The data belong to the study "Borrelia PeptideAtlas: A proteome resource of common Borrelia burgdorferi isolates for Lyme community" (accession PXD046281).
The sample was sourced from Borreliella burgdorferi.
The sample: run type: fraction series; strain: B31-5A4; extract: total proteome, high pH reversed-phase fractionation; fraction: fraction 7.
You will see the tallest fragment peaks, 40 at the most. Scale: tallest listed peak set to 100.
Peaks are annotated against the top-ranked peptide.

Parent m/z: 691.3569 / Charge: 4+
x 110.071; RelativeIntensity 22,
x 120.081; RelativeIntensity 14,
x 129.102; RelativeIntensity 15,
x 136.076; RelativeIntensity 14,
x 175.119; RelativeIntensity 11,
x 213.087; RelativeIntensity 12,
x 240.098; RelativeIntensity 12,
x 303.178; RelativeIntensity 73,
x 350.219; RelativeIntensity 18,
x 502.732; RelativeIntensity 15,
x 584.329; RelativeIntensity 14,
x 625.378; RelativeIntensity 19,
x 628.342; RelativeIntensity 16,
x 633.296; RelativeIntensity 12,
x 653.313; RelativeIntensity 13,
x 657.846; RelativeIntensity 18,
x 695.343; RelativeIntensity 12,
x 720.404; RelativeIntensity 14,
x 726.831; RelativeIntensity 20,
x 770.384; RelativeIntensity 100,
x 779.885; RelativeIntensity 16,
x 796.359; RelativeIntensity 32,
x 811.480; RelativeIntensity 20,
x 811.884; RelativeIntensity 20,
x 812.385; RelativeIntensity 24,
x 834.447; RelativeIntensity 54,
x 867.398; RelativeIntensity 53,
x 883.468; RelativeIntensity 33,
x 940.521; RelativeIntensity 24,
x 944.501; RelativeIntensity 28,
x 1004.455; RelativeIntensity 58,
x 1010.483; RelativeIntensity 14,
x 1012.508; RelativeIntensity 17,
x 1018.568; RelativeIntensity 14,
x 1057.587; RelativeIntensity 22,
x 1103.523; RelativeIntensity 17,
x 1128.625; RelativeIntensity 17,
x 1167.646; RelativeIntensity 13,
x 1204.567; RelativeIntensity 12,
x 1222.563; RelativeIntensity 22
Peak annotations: nothing assigned
Candidate peptides: no peptide assigned
Measured neutral mass: 2761.398 Da